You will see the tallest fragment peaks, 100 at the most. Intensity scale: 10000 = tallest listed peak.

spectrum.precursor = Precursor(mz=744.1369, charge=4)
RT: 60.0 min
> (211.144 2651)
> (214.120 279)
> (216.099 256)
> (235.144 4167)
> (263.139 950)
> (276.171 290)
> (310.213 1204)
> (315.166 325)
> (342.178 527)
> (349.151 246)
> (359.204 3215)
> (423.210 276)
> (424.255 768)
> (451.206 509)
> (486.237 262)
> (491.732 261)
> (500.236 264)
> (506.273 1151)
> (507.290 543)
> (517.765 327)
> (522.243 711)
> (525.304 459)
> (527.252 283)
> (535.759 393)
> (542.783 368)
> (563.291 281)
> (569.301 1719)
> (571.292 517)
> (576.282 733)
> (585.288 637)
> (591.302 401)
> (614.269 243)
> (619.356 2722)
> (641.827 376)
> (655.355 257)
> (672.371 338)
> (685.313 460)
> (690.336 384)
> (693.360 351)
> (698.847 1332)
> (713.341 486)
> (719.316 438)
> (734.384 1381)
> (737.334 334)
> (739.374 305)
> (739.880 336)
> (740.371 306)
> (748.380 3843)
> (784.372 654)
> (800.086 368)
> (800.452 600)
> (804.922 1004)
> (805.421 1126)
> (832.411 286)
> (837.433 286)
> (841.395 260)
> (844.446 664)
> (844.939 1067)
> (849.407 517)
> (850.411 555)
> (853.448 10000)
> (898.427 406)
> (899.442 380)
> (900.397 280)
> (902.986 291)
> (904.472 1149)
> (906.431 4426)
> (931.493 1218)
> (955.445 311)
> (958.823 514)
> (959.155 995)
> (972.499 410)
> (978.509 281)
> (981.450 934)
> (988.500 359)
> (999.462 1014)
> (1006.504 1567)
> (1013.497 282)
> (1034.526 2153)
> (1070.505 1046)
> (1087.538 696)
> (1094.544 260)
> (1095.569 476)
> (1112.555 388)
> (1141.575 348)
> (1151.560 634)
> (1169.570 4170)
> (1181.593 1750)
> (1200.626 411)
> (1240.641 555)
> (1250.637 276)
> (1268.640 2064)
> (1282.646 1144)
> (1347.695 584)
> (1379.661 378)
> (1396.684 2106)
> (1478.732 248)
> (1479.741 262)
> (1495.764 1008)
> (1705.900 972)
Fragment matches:
ion	m/z
y3+	359.204
y4+	506.273
y5+	619.356
y6+	734.384
y7+	849.407
y8+	906.431
y9+	1034.526
y9++	517.765
y10+	1181.593
y10++	591.302
y11+	1282.646
y11++	641.827
y12+	1396.684
y12++	698.847
y13+	1495.764
y13++	748.380
y14++	804.922
y15+	1705.900
y15++	853.448
y15+++	569.301
y16++	902.986
y17++	931.493
y23+++	800.086
y26+++	904.472
y27+++	958.823
b2+	263.139
b5+	576.282
b6+	713.341
b7+	784.372
b8+	841.395
b10+	999.462
b10++	500.236
b11+	1112.555
b12+	1169.570
b12++	585.288
b13+	1268.640
y3-NH3+	342.178
y12-NH3+	1379.661
y12-NH3++	690.336
y13-NH3+	1478.732
y13-H2O++	739.374
y15-H2O++	844.446
y15-NH3++	844.939
b10-H2O+	981.450
b11-H2O+	1094.544
b12-H2O+	1151.560
b13-H2O+	1250.637
b17-H2O++	837.433
a2+	235.144
a12+	1141.575
a13+	1240.641
internal-PI	211.144
internal-VN	214.120
internal-NT	216.099
internal-FK	276.171
internal-VPI	310.213
internal-VNT	315.166
internal-YGQ	349.151
internal-PIVN	424.255
internal-GQQH	451.206
internal-PIVNT	525.304
internal-PIVNTF	672.371
y13-H2O++ isotope	739.880
y14++ isotope	805.421
y7+ isotope	850.411
y27+++ isotope	959.155
y13-NH3+ isotope	1479.741
Proposed sequence: VYGQQHAGGTLGVPIVNTFKGDDLFPSR - 0.99
Explained intensity: 84%
Bond coverage: 22 of 27
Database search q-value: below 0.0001
Neutral mass: 2972.518 Da
Order taken from the database: G3-Q5, G9-T10, P26-R28

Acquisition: The analysed material came from Maribacter sp. MAR_2009_72. Sample conditions: strain: MAR_2009_72 (DSM 29384); material: cells; medium: HaHa_100V with 0.3 g/L casamino acids; treatment: galactose; dose: 2 g/L; time: harvest at OD600 0.25. The sample was digested using trypsin. The fragmentation method was HCD, and the measurements were made on Q Exactive HF.